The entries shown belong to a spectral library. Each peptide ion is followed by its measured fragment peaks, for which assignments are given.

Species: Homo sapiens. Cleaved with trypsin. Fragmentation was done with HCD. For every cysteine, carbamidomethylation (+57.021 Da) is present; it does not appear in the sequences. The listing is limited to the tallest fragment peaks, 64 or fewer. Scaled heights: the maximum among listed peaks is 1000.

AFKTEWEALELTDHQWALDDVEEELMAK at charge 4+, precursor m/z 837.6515
BEGIN PEAKS
1711.786: 39
1548.717: 48 = y13
1438.691: 40
1362.651: 69 = y12
1291.603: 148 = y11
1251.068: 50
1250.592: 71
1205.578: 126 = b10
1202.575: 67
1200.569: 439 = b20^2
1195.557: 64
1192.050: 66 = b20-17^2
1178.527: 362 = y10
1165.544: 61
1143.048: 81 = b19^2
1137.032: 73
1095.543: 74
1094.526: 98
1086.037: 72
1076.530: 155 = b9
1072.020: 88 = y18^2
1063.502: 251 = y9
1036.535: 69
1029.494: 484 = b17^2 isotope
1028.999: 307 = b17^2
1020.489: 92 = b17-17^2
1015.476: 107 = y17^2
995.499: 81
993.475: 196 = b16^2
984.974: 63 = b16-17^2
981.441: 39
979.485: 139
974.499: 152
974.006: 92
971.492: 39
963.461: 297 = b8
958.445: 52
950.466: 41
948.469: 226 = y8
925.487: 70
920.451: 70
913.454: 39
902.451: 41
900.432: 225 = b15^2
892.422: 205 = b7
888.491: 104
851.401: 143
849.402: 1000 = y7
831.390: 194 = y7-18
829.392: 40
763.378: 83 = b6
745.355: 84 = b6-18
739.313: 39
730.341: 83
720.360: 421 = y6
702.343: 39 = y6-18
591.320: 161 = y5
577.297: 90 = b5
462.276: 170 = y4
372.180: 41 = int(EEL)
349.191: 225 = y3
344.145: 111 = int(LDD)
243.133: 70 = int(LE)
241.083: 72
END PEAKS
Reliability: firm

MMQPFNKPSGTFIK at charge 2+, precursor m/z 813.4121
BEGIN PEAKS
1366.630: 34 = b12
1349.610: 17 = b12-17
1346.708: 95 = y12-17
1345.688: 17
1235.679: 1000 = y11
1218.671: 127
1217.675: 58 = y11-18
1138.621: 85 = y10
1121.589: 19 = y10-17
1107.586: 40
1093.517: 77
1089.571: 108
1070.504: 18
991.556: 158 = y9
976.495: 90
974.519: 18
970.492: 18
962.475: 50
958.480: 54
877.524: 120
845.447: 36
833.437: 52
829.422: 56
805.398: 54 = parent-17^2 isotope
804.900: 50 = parent-17^2
793.399: 18
749.420: 709 = y7
748.384: 19
747.892: 41 = y13^2
731.407: 72 = y7-18
673.865: 254 = y12-17^2
673.369: 164 = y12-18^2
665.854: 17
618.343: 319 = y11^2
616.771: 44
609.836: 35
603.314: 52 = int(PSGTFI)
581.274: 20
575.312: 20
565.335: 37 = y5
490.228: 18 = int(PSGTF)
487.267: 118 = int(PFNK)
472.221: 20
407.263: 38 = y3
391.147: 210 = b3
373.189: 35 = int(QPF)
359.173: 83 = int(PFN)
280.115: 41
263.088: 170 = b2
260.197: 63 = y2
260.107: 108 = int(MQ)
245.129: 36 = int(PF)
243.146: 69 = int(NK)
235.093: 238 = a2
226.119: 20 = int(QP)
217.134: 50 = int(PF-28)
209.092: 17
207.114: 18
187.090: 144
147.113: 122 = y1
136.076: 18
130.086: 69 = y1-17
129.102: 122 = y1-18
120.081: 87 = imm. F
END PEAKS
Reliability: firm